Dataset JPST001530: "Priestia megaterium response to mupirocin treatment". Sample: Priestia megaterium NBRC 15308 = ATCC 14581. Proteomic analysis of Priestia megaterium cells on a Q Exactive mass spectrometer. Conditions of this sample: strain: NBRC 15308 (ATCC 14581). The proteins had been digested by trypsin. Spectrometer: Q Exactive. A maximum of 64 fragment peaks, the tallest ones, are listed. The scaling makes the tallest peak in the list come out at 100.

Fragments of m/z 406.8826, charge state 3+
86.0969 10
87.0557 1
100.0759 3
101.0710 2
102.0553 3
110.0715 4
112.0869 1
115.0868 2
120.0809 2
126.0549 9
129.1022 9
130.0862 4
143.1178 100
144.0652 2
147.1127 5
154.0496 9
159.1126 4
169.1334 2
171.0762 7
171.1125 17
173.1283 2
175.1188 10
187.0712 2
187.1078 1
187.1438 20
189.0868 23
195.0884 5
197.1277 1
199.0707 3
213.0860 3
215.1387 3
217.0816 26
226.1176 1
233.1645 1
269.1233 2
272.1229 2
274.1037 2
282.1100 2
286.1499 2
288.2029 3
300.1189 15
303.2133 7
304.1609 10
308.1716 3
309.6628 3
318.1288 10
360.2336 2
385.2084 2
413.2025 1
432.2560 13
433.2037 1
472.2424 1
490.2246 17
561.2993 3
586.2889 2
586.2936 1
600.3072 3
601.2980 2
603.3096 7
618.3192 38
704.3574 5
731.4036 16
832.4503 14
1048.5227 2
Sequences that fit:
  AVSETLGEERK 0.99
Modifications: none | Chemical formula: C50H87N15O20 | Explained intensity: 74% | Protein's organism: Priestia megaterium | Observed mass: 1217.626 Da | Order taken from the database: A1-V2, S3-E4
Annotated peaks: y1 at 147.1127, y2 at 303.2133, y3 at 432.2560, y4 at 561.2993, y5 at 618.3192, y5(2+) at 309.6628, y6 at 731.4036, y7 at 832.4503, y9 at 1048.5227, b2 at 171.1125, y1-H2O at 129.1022, y1-NH3 at 130.0862, y5-H2O at 600.3072, y5-NH3 at 601.2980, y8-H2O(2+) at 472.2424, a2 at 143.1178, int VS-CO at 159.1126, int GE at 187.0712, int VS at 187.1078, int TL-CO at 187.1438, int SE-CO at 189.0868, int TL-H2O at 197.1277, int SE-H2O at 199.0707, int TL at 215.1387, int SE at 217.0816, int ER at 286.1499, int SET-H2O at 300.1189, int SET at 318.1288, immonium L/I at 86.0969, immonium E at 102.0553, immonium R-NH3 at 112.0869